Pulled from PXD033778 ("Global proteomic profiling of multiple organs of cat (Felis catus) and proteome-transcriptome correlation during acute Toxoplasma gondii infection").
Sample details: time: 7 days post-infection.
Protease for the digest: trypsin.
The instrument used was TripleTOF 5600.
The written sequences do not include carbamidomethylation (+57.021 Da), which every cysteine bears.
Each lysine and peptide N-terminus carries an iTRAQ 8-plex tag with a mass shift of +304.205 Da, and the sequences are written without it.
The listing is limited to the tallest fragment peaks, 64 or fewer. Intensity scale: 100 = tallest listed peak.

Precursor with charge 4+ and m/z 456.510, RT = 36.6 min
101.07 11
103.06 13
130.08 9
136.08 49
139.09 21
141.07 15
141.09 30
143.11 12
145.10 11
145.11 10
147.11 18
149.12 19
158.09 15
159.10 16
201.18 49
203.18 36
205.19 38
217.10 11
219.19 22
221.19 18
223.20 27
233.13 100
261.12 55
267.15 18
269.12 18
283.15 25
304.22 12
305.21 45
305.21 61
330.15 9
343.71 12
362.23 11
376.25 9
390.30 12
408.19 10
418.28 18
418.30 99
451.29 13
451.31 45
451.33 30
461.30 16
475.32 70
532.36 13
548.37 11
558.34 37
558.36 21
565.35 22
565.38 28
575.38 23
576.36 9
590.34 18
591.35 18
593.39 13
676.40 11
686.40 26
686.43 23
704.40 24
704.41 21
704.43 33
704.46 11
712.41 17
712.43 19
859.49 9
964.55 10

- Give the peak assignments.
  418.30 -> b_1, 475.32 -> b_2, 305.21 -> tag ion, 136.08 -> imm(Y), 451.31 -> y_1, 704.43 -> b_4, 686.40 -> b_4-H2O, 558.36 -> b_3-H2O, 712.43 -> y_3, 390.30 -> a_1, 548.37 -> a_3, 964.55 -> b_6, 576.36 -> b_3, 859.49 -> y_4

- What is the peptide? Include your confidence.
  LGTQPYFFNK
P(correct): 99%
Alternatives: none close

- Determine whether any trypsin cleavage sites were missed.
  No site was missed.

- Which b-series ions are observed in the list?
  b1, b2, b3, b4 and b6.